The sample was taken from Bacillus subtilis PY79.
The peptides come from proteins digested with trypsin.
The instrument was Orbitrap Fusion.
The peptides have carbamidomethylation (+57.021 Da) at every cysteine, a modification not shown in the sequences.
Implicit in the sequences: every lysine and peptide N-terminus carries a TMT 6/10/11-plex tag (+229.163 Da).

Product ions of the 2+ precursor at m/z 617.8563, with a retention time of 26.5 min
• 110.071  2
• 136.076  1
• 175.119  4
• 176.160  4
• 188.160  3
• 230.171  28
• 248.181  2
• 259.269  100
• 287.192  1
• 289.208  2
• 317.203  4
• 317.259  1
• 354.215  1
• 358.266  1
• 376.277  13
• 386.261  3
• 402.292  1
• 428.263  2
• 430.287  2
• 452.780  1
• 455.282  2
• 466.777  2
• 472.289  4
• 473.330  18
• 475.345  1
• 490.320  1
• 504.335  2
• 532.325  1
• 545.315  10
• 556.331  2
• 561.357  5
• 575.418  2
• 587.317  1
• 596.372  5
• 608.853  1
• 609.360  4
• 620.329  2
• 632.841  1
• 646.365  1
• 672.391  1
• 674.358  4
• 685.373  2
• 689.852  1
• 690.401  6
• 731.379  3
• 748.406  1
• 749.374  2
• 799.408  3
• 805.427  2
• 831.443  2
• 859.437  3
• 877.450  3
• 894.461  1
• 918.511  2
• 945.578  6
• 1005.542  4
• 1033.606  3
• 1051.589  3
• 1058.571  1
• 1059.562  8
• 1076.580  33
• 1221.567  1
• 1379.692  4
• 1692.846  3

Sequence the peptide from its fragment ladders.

Precursor m/z = 617.8563, charge = 2+, neutral mass = 1233.698 Da.

y series read C-terminus first; origin at water plus a proton (19.018):
y1 376.277: +357.259 = K(+229.16)
y2 504.335: +128.058 = Q
y3 561.357: +57.022 = G
y4 690.401: +129.044 = E
y5 805.427: +115.026 = D
y6 918.511: +113.084 = L/I
Delta (MH+ - last y): 316.19 = S with the terminal +229.16

Stepping through the b ions from the N-terminus, beginning from a proton (1.007):
b1 317.203: +316.196 = S with the terminal +229.16
b2 430.287: +113.084 = L/I
b3 545.315: +115.028 = D
b4 674.358: +129.043 = E
b5 731.379: +57.021 = G
b6 859.437: +128.058 = Q
The last b ion falls 357.26 short of MH+ minus water, which corresponds to K(+229.16)

The sequence assigned to this spectrum is SLDEGQK, and its computed mass is 1233.697 Da. The mass differences alone cannot distinguish L from I.

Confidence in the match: 99%
Annotated peaks:
intact tag	230.171
a1	289.208
b1	317.203
y1-18	358.266
y1	376.277
a2	402.292
b2	430.287
y2	504.335
b3	545.315
y3	561.357
parent-18^2	608.853
a4	646.365
y4-18	672.391
b4	674.358
y4	690.401
b5	731.379
y5	805.427
a6	831.443
b6	859.437
y6	918.511